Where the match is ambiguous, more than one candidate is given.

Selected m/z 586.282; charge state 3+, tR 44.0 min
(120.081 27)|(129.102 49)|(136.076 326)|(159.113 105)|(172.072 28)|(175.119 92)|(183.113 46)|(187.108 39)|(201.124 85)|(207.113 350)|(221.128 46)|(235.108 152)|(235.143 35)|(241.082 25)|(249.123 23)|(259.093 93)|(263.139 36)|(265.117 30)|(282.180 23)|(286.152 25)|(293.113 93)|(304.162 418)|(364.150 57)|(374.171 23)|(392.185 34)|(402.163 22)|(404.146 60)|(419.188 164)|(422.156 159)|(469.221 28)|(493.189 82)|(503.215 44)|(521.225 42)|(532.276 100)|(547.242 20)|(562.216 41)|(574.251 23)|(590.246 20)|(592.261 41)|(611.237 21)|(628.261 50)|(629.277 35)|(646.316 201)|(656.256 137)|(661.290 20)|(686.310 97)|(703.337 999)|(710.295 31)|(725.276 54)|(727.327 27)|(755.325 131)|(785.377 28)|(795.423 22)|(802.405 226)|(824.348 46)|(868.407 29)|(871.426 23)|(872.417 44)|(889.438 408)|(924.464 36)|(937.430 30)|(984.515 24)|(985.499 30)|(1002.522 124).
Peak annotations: y1 (175.119); y2 (304.162); y3 (419.188); y4 (532.276); y5 (646.316); y6 (703.337); y7 (802.405); y8 (889.438); y9 (1002.522); b2 (235.108); b3 (364.150); b4 (493.189); b5 (656.256); b6 (755.325); b7 (868.407); y2-H2O (286.152); y3-NH3 (402.163); y6-NH3 (686.310); y7-NH3 (785.377); y8-H2O (871.426); y8-NH3 (872.417); y9-H2O (984.515); y9-NH3 (985.499); b8-H2O (937.430); a2 (207.113); a5 (628.261); a6 (727.327); int SV-CO (159.113); int GN (172.072); int LS-H2O (183.113); int SV (187.108); int LS (201.124); int YV-CO (235.143); int EE-H2O (241.082); int EE (259.093); int YV (263.139); int YE-CO (265.117); int YE (293.113); int EYV-H2O (374.171); int EYV (392.185); int YEE-H2O (404.146); int YEE (422.156); int EEYV (521.225); immonium Y (136.076)
Proposed sequence: AYEEYVLSVGNLDER
Chance of being right: 99%
PTMs: none
Formula: C77H117N19O28
Matched intensity: 89%
Cleavages seen: 13 of 14
Organism: Homo sapiens
Residues the ladder does not order: A1-Y2

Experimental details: Taxonomy: Homo sapiens. Cleavage enzyme: trypsin. How were the ions fragmented? By HCD.